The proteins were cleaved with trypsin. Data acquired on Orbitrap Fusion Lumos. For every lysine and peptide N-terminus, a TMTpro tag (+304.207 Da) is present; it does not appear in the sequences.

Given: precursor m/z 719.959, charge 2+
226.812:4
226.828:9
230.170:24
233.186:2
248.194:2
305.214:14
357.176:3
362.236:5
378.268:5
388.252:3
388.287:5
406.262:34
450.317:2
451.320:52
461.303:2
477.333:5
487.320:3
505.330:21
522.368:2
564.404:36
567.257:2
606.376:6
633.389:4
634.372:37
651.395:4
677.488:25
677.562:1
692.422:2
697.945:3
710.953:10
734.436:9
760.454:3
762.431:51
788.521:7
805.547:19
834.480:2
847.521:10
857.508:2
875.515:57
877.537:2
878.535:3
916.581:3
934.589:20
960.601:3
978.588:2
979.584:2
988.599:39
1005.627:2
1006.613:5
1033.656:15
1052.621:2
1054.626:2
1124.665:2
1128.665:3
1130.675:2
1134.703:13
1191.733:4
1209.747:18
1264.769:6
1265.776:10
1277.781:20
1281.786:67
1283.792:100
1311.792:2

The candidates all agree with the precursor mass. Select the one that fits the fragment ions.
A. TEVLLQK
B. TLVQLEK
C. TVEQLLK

C; TVEQLLK.

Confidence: confident
Peak assignments:
451.320 → y1
564.404 → y2
677.488 → y3
805.547 → y4
934.589 → y5
1033.656 → y6
406.262 → b1
505.330 → b2
634.372 → b3
762.431 → b4
875.515 → b5
988.599 → b6
788.521 → y4-NH3
916.581 → y5-H2O
487.320 → b2-H2O
857.508 → b5-H2O
378.268 → a1
477.333 → a2
606.376 → a3
734.436 → a4
847.521 → a5
960.601 → a6
710.953 → p-H2O++
357.176 → internal-VEQ
305.214 → intact tag